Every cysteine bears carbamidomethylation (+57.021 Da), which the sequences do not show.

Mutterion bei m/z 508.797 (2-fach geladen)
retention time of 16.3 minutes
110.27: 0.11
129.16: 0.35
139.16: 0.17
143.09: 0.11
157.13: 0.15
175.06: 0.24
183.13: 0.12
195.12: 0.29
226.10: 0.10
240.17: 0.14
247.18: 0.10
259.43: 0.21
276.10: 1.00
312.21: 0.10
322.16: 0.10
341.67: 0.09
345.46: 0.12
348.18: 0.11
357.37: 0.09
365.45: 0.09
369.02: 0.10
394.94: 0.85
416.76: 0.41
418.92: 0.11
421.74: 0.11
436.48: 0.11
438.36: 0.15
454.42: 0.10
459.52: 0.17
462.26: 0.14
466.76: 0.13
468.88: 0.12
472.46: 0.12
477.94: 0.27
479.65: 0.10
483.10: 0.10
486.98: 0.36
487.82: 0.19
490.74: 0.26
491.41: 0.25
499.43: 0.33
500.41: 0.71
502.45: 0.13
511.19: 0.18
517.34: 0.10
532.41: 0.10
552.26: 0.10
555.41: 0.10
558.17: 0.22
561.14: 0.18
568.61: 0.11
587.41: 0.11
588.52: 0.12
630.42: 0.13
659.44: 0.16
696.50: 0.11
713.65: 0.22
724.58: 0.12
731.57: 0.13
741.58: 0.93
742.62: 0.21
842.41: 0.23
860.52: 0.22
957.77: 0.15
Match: RLVSVGETR
Chance of being right: 0.99
Not ruled out: none in contention
PTMs: none
Molecular formula: C42H77N15O14
Calculated mass: 1015.5774 Da
Matched intensity: 32%
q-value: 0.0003
Neutral mass: 1015.579 Da
Peak labels:
175.06 y1+
276.10 y2+
462.26 y4+
561.14 y5+
860.52 y8+
369.02 b3+
555.41 b5+
741.58 b7+
842.41 b8+
157.13 y1-H2O+
129.16 a1+
499.43 precursor-H2O++
742.62 b7+ isotope

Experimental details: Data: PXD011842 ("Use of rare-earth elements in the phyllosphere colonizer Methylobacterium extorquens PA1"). The sample derives from Methylorubrum extorquens PA1. Recorded for this sample: strain: PA1; material: bacterial cells. The proteins were cleaved with trypsin. Which instrument and fragmentation? Orbitrap Fusion and HCD. Fragment m/z values are accurate only to about 0.5.